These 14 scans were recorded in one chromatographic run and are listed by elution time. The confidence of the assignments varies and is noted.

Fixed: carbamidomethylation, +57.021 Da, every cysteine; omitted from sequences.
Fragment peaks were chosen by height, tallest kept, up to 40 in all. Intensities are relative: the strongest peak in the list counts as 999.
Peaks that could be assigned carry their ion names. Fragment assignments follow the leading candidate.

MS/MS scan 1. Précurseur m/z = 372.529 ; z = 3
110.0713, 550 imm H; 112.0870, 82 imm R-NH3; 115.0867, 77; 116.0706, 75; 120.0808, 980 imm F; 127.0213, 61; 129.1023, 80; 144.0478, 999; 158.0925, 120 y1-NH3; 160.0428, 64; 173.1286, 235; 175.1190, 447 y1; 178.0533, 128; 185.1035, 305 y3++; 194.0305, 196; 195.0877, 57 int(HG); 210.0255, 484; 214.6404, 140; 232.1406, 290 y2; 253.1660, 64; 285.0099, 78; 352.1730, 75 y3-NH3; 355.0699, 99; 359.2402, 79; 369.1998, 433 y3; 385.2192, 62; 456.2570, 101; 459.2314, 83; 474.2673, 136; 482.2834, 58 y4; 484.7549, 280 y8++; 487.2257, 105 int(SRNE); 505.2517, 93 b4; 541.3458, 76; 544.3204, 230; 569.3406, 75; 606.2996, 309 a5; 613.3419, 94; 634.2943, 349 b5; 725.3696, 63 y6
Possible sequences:
- FSRNEIHGR - high, 99%
Modifications: none
Protein match: Raftlin (Rftn1, Q6A0D4)

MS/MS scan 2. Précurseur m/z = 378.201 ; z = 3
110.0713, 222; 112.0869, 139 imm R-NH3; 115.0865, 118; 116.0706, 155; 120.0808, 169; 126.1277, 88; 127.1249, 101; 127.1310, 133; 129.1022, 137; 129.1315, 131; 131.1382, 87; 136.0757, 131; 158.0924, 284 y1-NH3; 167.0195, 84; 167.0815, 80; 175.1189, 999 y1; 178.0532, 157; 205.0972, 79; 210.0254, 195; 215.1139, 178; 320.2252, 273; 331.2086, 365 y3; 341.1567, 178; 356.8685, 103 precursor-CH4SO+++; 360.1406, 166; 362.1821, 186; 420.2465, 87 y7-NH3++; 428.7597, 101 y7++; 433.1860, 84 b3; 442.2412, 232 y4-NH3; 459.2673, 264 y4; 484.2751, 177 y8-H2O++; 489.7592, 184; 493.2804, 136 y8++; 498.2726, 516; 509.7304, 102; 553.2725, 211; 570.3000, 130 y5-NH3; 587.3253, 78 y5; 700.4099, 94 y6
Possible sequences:
- M[Oxidation]ERLQQGVR - high, 99%
Modifications: oxidation on M1
Protein match: Excitatory amino acid transporter 1 (Slc1a3, P56564)

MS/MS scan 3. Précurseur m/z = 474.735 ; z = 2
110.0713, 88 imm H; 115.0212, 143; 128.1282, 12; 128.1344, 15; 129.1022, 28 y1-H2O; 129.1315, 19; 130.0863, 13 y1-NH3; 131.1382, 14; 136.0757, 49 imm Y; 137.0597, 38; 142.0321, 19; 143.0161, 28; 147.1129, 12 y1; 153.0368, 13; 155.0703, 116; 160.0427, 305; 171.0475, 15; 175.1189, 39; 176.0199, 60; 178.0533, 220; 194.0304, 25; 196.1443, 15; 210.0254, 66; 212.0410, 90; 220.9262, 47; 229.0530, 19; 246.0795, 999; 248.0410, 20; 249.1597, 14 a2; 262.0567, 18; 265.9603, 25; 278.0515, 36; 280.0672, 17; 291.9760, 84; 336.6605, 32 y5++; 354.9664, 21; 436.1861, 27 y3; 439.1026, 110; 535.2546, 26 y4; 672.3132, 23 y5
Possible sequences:
- LYHVCEK - fairly high, 90%
Modifications: only the fixed ones
Protein match: Villin-like protein (Vill, Q91YD6)

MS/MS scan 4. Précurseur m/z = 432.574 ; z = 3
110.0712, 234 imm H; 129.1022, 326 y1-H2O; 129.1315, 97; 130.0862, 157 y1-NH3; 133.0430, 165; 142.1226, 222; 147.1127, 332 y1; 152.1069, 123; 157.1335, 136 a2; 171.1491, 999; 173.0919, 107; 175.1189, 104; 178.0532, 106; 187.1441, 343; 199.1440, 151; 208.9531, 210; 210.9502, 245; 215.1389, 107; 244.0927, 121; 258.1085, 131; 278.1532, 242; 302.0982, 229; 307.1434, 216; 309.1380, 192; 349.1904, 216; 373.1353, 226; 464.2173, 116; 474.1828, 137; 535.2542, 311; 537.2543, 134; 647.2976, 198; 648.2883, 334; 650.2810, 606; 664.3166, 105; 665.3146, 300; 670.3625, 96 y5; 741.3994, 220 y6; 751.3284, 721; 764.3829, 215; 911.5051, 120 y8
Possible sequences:
- LAAEGLAHRTEK - fairly high, 90%
Modifications: none
Protein match: Protein FAM25A (Fam25a, Q8CF02)

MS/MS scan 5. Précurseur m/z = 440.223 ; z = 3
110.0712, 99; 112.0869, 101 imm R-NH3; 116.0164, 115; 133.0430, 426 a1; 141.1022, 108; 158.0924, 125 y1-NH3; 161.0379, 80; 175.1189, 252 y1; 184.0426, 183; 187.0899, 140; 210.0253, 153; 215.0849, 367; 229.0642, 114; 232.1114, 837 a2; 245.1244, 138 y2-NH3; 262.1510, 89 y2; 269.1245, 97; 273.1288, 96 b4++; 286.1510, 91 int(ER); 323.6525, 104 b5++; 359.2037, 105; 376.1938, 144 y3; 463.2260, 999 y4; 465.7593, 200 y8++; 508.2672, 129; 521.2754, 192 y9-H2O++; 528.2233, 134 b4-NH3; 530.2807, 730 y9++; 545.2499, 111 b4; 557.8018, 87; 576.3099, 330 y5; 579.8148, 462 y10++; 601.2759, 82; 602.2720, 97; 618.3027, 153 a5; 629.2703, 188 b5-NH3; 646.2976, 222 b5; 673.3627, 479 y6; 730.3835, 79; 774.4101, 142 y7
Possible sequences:
- CVERTPLSNSR - high, 99%
Modifications: only the fixed ones
Protein match: A-type voltage-gated potassium channel KCND2 (Kcnd2, Q9Z0V2)

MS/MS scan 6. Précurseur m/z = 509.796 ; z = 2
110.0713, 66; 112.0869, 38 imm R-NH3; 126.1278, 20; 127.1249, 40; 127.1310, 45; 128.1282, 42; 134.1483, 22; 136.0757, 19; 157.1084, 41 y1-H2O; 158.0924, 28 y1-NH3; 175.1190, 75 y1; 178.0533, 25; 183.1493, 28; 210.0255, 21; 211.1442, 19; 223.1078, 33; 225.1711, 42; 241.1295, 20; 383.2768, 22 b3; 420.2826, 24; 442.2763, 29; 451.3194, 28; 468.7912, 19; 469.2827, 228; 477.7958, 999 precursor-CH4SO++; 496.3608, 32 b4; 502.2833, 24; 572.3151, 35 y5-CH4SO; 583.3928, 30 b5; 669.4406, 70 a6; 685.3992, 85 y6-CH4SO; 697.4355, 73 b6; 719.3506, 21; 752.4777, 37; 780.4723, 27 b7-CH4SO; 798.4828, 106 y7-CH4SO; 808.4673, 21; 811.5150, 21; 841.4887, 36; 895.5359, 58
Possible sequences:
- RIILSNM[Oxidation]R - fairly high, 90%
Modifications: oxidation on M7
Protein match: IQ motif and SEC7 domain-containing protein 2 (Iqsec2, Q5DU25)

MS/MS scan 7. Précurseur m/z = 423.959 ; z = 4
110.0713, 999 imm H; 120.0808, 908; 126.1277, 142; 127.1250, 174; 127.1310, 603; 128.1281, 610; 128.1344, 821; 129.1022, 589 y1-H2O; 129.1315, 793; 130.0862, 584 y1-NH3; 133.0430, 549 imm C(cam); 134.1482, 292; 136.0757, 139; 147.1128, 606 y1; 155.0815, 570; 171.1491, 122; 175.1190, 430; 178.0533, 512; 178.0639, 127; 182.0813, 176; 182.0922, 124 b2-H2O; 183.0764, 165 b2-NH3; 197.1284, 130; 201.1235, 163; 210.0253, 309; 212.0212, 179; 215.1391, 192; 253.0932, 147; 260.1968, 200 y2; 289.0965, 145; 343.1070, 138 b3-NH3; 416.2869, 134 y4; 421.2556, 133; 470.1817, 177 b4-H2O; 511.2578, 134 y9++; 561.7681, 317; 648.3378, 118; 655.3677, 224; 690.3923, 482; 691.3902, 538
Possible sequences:
- QACQLAHDHTDGVIK - fairly high, 90%
Modifications: only the fixed ones

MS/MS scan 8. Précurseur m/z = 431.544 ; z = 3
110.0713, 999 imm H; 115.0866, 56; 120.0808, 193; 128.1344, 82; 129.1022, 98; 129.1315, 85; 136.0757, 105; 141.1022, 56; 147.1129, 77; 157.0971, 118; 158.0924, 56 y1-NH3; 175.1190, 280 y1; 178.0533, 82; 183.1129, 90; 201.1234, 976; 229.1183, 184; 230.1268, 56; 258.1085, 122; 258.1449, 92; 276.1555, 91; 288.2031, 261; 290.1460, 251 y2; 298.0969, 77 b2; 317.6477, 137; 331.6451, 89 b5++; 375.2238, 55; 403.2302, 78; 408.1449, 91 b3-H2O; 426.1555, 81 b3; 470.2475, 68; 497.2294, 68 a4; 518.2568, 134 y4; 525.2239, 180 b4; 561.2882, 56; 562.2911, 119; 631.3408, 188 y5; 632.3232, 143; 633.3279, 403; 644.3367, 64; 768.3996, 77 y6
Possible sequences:
- HCQVHLLDDR - high, 99%
Modifications: only the fixed ones
Protein match: FERM domain-containing protein 4B (Frmd4b, Q920B0)

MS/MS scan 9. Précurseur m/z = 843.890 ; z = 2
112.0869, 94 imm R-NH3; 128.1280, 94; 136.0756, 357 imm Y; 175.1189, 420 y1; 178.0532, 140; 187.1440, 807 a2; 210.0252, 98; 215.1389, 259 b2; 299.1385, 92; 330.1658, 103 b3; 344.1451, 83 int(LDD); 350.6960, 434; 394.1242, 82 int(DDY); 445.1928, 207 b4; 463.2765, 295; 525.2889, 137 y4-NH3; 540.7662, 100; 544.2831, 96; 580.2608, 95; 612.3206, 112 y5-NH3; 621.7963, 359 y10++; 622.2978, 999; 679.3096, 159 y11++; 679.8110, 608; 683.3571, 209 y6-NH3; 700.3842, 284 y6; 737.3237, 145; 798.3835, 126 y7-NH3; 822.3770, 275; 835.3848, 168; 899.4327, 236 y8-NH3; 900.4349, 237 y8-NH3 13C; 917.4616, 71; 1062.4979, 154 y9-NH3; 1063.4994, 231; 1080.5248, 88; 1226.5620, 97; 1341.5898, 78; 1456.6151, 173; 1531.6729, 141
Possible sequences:
- TLDDYYTDASPNRR - fairly high, 90%
Modifications: none
Protein match: Phospholipase ABHD3 (Abhd3, Q91ZH7)

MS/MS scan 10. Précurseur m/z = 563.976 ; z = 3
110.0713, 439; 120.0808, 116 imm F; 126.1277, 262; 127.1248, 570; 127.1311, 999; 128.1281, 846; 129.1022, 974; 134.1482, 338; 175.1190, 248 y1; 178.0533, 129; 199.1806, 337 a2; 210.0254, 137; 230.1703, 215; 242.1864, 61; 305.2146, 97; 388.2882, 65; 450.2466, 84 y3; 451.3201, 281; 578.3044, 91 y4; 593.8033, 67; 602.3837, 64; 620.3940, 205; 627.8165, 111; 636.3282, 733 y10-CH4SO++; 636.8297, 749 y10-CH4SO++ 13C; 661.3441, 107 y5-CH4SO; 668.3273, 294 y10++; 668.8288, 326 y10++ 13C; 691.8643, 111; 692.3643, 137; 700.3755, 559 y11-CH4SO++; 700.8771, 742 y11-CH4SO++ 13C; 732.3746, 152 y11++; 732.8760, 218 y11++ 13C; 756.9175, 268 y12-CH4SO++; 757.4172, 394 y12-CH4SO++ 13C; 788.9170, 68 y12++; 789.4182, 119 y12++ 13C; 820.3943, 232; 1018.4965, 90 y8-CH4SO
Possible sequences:
- LLKPRDLEM[Oxidation]QFQR - fairly high, 90%
Modifications: oxidation on M9
Protein match: Carnitine O-palmitoyltransferase 1, muscle isoform (Cpt1b, Q924X2)

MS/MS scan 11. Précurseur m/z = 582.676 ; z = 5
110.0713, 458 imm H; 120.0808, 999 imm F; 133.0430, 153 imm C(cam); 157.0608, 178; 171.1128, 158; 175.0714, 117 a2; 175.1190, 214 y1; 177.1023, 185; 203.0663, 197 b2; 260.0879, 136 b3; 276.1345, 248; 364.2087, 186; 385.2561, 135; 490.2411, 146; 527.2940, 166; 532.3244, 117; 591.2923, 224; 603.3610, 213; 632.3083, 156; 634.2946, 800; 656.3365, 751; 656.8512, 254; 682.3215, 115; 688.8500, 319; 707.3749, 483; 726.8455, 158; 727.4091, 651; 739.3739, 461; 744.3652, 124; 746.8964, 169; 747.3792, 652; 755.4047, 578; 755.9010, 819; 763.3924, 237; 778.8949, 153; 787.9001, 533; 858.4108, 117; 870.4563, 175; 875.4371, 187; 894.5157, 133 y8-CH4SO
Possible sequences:
- SDGFPTYHLACVVDDHHM[Oxidation]SISHVLR - low, 60%
- something unlisted - low, 40%

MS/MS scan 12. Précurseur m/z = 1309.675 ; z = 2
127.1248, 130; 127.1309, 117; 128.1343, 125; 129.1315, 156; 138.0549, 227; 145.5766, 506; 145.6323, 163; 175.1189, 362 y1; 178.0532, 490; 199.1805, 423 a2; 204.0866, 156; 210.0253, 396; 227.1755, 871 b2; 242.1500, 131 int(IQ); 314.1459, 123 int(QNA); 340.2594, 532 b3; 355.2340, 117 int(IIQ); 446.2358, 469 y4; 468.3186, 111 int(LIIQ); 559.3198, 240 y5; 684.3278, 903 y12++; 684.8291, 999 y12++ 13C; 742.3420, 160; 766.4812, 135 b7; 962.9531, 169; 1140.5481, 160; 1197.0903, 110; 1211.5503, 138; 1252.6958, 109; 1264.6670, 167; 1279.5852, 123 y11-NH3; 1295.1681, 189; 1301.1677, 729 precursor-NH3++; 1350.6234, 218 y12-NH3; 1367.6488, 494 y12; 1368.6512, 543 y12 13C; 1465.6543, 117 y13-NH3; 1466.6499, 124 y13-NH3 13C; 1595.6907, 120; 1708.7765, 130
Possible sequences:
- ILIIQNAQLEDAGSYNCRLPSSR - fairly high, 90%
Modifications: only the fixed ones
Protein match: Titin (Ttn, A2ASS6)

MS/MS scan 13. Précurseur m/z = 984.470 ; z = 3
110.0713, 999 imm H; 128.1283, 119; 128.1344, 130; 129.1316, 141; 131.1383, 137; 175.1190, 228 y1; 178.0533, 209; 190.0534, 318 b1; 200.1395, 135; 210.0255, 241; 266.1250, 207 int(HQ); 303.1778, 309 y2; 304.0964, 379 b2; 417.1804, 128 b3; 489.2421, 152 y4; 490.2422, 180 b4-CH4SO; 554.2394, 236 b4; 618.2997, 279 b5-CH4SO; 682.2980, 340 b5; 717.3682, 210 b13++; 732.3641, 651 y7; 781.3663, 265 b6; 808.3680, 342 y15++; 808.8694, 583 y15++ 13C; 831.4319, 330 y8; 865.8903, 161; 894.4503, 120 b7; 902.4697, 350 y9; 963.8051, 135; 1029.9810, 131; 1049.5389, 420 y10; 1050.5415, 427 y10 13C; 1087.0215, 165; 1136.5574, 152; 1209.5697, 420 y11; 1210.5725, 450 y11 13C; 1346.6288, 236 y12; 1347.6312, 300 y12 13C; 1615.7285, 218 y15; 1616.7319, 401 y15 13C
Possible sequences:
- [Acetyl]-M[Oxidation]NLHQVLTGAVNPGDHCFAVGSVGEQR - high, 99%
Modifications: acetylation on the N-terminus and oxidation on M1
Protein match: DmX-like protein 1 (Dmxl1, Q6PNC0)

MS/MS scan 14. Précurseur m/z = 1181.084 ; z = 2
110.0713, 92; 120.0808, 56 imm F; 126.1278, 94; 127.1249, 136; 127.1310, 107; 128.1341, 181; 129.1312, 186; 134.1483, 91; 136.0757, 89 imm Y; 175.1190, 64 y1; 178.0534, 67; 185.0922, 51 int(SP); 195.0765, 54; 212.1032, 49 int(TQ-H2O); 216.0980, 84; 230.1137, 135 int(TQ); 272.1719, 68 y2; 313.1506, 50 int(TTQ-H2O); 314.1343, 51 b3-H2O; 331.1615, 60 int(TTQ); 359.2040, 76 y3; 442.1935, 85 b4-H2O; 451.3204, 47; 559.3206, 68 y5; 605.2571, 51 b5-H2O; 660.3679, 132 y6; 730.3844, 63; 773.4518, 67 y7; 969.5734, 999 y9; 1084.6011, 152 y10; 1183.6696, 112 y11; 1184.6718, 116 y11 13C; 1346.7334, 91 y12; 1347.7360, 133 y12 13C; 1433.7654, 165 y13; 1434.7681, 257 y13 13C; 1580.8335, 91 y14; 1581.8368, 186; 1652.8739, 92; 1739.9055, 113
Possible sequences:
- ETTQYSAFSYVDPVITSISPR - high, 99%
Modifications: none
Protein match: Hepatocyte growth factor receptor (Met, P16056)

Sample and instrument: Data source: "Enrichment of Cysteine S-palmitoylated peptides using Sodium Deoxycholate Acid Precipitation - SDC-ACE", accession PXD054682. Organisms in this study: Acyrthosiphon pisum and Mus musculus. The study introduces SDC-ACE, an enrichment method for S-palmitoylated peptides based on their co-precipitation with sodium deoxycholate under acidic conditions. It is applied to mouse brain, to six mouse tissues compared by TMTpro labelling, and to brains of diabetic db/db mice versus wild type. Sample details: material: tissue membrane protein fraction (pooled TMT mix of six tissues); tmt channels: kidney, heart, brain, liver, brown adipose tissue, white adipose tissue (2 replicates each), tissue mixture; extract: SDC-ACE enriched de-palmitoylated peptides; method: TMTpro labelling, high pH RP fractionation, Orbitrap Exploris 480, HCD; fraction: high pH fraction 02. The sample was digested using trypsin. The peptide ions were fragmented by HCD.